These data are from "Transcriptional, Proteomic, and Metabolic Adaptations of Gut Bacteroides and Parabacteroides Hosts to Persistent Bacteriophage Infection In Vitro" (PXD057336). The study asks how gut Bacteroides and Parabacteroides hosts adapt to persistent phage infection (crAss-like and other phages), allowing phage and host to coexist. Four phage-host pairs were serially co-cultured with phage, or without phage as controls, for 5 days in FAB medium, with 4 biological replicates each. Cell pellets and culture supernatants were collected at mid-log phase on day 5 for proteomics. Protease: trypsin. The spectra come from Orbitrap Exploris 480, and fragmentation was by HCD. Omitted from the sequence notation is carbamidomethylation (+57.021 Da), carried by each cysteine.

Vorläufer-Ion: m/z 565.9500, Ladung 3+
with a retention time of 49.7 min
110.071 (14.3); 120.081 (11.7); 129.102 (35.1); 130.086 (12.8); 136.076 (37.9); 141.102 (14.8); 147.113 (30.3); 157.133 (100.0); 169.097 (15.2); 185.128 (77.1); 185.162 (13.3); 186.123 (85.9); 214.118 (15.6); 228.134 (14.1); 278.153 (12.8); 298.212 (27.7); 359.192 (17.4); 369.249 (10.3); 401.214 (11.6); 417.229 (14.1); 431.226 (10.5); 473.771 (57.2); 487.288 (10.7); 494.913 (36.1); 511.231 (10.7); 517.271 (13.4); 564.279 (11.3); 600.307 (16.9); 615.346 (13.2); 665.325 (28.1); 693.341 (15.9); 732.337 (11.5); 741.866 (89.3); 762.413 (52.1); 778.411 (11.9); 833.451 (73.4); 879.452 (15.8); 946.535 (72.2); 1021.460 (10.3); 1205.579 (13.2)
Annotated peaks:
741.866,y13^2
186.123,a2
136.076,imm(Y)
494.913,y13^3
129.102,y1-H2O
147.113,y1
665.325,b12-H2O^2
600.307,y10^2
693.341,y12^2
214.118,b2
130.086,y1-NH3
278.153,y2
Proposed sequence: NVPADSRTETYIAMK
Probability correct: 0.90
Other candidates: none in contention
Modified residues: none | Monoisotopic mass: 1694.8298 Da | Precursor mass error: -0.9 ppm | Intensity explained: 36% | Protein match: Glucose-6-phosphate 1-dehydrogenase (zwf, A0A139KYW3) | Neutral mass: 1694.828 Da | Residues the ladder does not order: N1-V2, A4-D5, S6-A13
Further peaks fit a co-eluting peptide: AILAFQKPDK (2+, m/z 565.83): b2 185.128, b3 298.212, y3 359.192, b4 369.249, y4 487.288, y5 615.346, y6 762.413, y7 833.451, y8 946.535